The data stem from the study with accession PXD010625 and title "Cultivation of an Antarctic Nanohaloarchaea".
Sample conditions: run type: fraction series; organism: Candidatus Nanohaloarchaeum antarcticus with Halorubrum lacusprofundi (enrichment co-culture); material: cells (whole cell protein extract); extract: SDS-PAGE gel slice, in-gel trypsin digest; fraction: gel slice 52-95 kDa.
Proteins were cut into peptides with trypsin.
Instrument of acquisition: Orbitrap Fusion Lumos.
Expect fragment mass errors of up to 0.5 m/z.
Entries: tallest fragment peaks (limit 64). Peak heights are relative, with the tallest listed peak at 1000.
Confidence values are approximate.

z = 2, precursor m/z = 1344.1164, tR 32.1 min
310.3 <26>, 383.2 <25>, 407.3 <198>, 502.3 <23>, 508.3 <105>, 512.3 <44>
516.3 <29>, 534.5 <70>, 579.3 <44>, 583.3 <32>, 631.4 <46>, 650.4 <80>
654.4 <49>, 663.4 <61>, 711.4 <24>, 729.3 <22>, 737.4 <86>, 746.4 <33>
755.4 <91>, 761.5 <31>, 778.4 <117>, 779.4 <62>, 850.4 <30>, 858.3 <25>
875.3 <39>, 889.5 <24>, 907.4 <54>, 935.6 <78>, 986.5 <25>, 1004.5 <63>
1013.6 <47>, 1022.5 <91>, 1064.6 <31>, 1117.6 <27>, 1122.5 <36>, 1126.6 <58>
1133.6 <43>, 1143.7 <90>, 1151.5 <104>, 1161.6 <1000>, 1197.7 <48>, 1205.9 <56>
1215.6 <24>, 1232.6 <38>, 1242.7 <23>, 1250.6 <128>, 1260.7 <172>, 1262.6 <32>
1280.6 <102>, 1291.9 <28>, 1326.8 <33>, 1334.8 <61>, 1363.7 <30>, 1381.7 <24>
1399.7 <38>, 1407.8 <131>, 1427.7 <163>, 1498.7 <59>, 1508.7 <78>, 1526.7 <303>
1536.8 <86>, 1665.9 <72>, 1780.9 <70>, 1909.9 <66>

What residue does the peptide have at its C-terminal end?
Lysine, written K.

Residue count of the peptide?
It contains 23 residues.

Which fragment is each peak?
310.3	y2
407.3	y3
508.3	y4
516.3	b4-H2O
534.5	b4
579.3	y5
650.4	y6
663.4	b5
778.4	b6
779.4	y7
889.5	b7-H2O
907.4	b7
935.6	y9
1004.5	b8-H2O
1022.5	b8
1064.6	y10
1133.6	b9-H2O
1143.7	y11-H2O
1151.5	b9
1161.6	y11
1242.7	y12-H2O
1260.7	y12
1262.6	b10-H2O
1280.6	b10
1399.7	a11
1407.8	y13
1427.7	b11
1498.7	a12
1508.7	b12-H2O
1526.7	b12
1536.8	y14
1665.9	y15
1780.9	y16
1909.9	y17

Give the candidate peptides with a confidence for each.
YLKEEDEDEEFVPEGVEAATPYK (confidence 99%)